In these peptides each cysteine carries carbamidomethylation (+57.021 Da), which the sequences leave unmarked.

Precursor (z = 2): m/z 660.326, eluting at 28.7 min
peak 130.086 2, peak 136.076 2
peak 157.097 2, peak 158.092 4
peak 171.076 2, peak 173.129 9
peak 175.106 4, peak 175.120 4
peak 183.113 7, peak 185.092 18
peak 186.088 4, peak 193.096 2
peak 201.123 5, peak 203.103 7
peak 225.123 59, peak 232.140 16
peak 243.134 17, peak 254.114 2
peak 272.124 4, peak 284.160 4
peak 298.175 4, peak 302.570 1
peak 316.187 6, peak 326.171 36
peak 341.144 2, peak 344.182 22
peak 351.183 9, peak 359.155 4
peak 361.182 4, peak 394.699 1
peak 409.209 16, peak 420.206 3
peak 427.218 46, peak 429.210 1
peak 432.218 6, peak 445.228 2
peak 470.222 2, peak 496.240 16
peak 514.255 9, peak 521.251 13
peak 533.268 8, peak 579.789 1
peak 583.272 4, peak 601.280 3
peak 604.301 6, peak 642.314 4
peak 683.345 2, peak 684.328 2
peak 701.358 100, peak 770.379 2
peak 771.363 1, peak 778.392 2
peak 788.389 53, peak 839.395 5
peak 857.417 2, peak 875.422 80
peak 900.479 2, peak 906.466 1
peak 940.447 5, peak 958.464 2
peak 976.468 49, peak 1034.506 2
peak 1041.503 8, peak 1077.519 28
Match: (ac)-TVTTSSPATAEGR (very high)
Calculated monoisotopic mass: 1318.6365 Da; Matched intensity: 86%; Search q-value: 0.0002; Measured neutral mass: 1318.637 Da; Order not fixed by the main ion series: T1-V2
Peaks accounted for: 175.120 (y1), 232.140 (y2), 361.182 (y3), 432.218 (y4), 533.268 (y5), 604.301 (y6), 701.358 (y7), 351.183 (y7^2), 788.389 (y8), 394.699 (y8^2), 875.422 (y9), 976.468 (y10), 1077.519 (y11), 243.134 (b2), 344.182 (b3), 445.228 (b4), 158.092 (y1-NH3), 683.345 (y7-H2O), 684.328 (y7-NH3), 770.379 (y8-H2O), 771.363 (y8-NH3), 857.417 (y9-H2O), 429.210 (y9-H2O^2), 958.464 (y10-H2O), 579.789 (y12-H2O^2), 225.123 (b2-H2O), 326.171 (b3-H2O), 427.218 (b4-H2O), 514.255 (b5-H2O), 601.280 (b6-H2O), 316.187 (a3), 157.097 (internal SP-CO), 173.129 (internal VT-CO), 175.106 (internal TT-CO), 183.113 (internal VT-H2O), 185.092 (internal SP), 201.123 (internal VT), 203.103 (internal TT), 254.114 (internal SSP-H2O), 272.124 (internal SSP), 359.155 (internal TAEG), 470.222 (internal PATAE)

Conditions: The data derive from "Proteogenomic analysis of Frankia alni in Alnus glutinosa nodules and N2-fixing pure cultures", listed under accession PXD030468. The sample comes from Frankia alni. Proteogenomic comparison of the nitrogen-fixing actinobacterium Frankia alni in symbiosis (Alnus glutinosa root nodules, 21 days after inoculation) with nitrogen-replete pure cultures grown on propionate and ammonium. Proteins were quantified by spectral counting to find those more or less abundant in nodules. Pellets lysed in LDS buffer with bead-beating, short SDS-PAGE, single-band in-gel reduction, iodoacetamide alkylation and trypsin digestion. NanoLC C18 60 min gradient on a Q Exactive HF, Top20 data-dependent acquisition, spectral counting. The sample: strain: ACN14a. The proteins underwent trypsin digestion. Mass spectrometer used: Q Exactive HF.